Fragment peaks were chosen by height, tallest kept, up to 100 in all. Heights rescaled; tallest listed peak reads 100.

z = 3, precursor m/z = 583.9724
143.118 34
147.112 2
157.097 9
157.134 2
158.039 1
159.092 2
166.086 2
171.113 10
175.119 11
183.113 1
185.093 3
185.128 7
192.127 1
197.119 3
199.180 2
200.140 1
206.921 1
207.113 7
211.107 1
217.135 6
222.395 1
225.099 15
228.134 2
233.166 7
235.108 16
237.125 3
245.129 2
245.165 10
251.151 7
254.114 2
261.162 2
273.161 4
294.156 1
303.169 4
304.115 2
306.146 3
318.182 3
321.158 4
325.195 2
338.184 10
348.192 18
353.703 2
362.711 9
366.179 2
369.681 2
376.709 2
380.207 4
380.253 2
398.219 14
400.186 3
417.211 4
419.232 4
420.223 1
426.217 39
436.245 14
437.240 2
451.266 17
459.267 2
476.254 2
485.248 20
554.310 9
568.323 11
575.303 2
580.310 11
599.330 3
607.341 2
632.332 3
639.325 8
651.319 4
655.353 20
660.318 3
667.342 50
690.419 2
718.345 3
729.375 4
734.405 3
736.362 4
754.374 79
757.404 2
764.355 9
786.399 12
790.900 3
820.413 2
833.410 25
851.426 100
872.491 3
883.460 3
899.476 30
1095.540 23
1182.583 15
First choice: GIFLHSPFPSSEIYR 0.99
Mods: none
Chemical formula: C83H120N20O22
Calculated monoisotopic mass: 1748.8886 Da
Error: +3.9 ppm
Explained intensity: 73%
Bonds covered: 13 of 14
Interpreted peaks: 175.119: y1 +R; 338.184: y2 +Y; 451.266: y3 +I; 580.310: y4 +E; 667.342: y5 +S; 754.374: y6 +S; 851.426: y7 +P; 426.217: y7 2+; 1095.540: y9 +PF; 1182.583: y10 +S; 660.318: y11 2+ +H; 171.113: b2 +GI; 318.182: b3 +F; 568.323: b5 +LH; 655.353: b6 +S; 376.709: b7 2+ +P; 899.476: b8 +F; 321.158: y2-NH3; 736.362: y6-H2O; 833.410: y7-H2O; 417.211: y7-H2O 2+; 651.319: y11-H2O 2+; 734.405: b7-H2O; 143.118: a2; 157.097: internal SP-CO; 185.093: internal SP; 217.135: internal PF-CO; 225.099: internal HS; 233.166: internal IF-CO; 245.129: internal PF; 251.151: internal LH; 261.162: internal IF; 304.115: internal SSE; 398.219: internal FLH; 485.248: internal FLHS

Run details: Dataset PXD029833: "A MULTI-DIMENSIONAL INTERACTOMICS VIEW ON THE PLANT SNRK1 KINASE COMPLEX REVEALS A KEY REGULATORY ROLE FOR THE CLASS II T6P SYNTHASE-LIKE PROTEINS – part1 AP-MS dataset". Organism(s): Arabidopsis thaliana. Digestion of the proteins employed trypsin.